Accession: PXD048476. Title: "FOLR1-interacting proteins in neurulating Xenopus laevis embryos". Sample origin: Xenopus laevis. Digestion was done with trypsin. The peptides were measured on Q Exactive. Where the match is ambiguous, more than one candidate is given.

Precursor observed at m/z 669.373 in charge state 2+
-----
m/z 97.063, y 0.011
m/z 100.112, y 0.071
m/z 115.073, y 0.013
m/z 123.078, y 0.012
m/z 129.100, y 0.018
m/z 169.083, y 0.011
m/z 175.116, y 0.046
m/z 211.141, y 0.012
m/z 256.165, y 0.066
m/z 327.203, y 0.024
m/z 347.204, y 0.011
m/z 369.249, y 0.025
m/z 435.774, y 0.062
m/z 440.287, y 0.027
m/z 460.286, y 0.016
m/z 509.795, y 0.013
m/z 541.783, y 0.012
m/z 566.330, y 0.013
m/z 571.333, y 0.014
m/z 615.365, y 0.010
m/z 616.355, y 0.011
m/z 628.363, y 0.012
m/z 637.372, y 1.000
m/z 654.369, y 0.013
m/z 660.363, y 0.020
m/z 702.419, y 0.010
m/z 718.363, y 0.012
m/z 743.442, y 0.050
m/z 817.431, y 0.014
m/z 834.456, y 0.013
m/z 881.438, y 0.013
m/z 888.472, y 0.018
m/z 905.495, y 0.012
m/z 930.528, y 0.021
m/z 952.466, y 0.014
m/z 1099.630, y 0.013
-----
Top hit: AAILAYGTM[Oxidation]VRR - probable, 90%
Elemental formula: C58H100N18O16S | Intensity explained: 72% | Cleavages seen: 5 of 11 | Measured neutral mass: 1336.731 Da | Order not shown by the fragments: A1-I3, Y6-G7, T8-R11
Peak annotations: 175.116: y1; 256.165: b3; 369.249: b4; 440.287: b5; 541.783: y9^2; 637.372: parent-64^2; 660.363: b7; 718.363: y6-17; 834.456: y7-64; 881.438: y7-17; 952.466: y8-17